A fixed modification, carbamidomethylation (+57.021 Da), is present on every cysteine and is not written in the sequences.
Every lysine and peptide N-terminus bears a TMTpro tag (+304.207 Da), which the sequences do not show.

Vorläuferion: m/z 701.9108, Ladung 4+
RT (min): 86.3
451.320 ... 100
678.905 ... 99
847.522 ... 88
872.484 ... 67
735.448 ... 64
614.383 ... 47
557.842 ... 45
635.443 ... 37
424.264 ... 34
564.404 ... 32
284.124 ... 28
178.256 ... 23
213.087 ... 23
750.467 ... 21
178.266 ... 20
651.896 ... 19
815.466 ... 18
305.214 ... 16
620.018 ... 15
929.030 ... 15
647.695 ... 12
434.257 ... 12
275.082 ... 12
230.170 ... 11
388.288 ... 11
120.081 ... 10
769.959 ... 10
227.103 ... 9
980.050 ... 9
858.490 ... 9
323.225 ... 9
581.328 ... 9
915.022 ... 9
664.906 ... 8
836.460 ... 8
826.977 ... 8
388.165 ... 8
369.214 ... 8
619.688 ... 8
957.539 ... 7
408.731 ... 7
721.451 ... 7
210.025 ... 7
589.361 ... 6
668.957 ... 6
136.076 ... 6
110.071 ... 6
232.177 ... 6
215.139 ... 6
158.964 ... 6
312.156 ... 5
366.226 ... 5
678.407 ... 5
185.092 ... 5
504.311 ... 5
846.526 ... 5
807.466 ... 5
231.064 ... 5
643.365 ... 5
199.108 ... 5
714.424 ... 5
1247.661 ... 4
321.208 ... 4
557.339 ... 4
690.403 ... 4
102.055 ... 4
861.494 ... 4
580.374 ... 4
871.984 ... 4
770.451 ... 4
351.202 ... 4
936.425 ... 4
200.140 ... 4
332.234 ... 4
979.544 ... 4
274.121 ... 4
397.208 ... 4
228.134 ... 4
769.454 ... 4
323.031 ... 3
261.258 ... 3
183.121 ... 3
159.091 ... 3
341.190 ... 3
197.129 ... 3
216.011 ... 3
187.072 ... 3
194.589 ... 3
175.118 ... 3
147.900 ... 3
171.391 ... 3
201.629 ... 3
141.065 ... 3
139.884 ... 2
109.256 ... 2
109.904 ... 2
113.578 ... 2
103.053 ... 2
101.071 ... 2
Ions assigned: y1 = 451.320, y2 = 564.404, y3 = 635.443, y4 = 750.467, y5 = 847.522, y5++ = 424.264, b1 = 434.257, b2 = 581.328, b4++ = 557.842, b5++ = 614.383, b6++ = 678.905, b7++ = 735.448, b8++ = 815.466, b9++ = 872.484, b10++ = 929.030, b11++ = 979.544, internal PD-CO = 185.092, internal DA = 187.072, internal LT-H2O = 197.129, internal TP = 199.108, internal NL-CO = 200.140, internal PD = 213.087, internal LT = 215.139, internal NL = 228.134, internal IC = 274.121, internal CN = 275.082, internal PDA = 284.124, internal ICN = 388.165, internal PDAL = 397.208, imm. E = 102.055, imm. F = 120.081, cleaved tag = 305.214
Possible identities: {"EFTKLEICNLTPDALK": "99%"}
Formula: C108[13C]21H213N23[15N]6O36S
Theoretical neutral mass: 2803.5975 Da
Matched intensity: 67%
From protein: Calpain-1 catalytic subunit (Capn1, O35350)
Residues: 344-359
Residues whose order the peaks leave open: T3-K4

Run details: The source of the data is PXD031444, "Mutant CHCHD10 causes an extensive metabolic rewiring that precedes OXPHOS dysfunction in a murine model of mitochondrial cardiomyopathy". In terms of species, the sample is from Mus musculus. Conditions of this sample: material: heart. The protease here was trypsin. Run on Orbitrap Fusion Lumos, fragmented with HCD.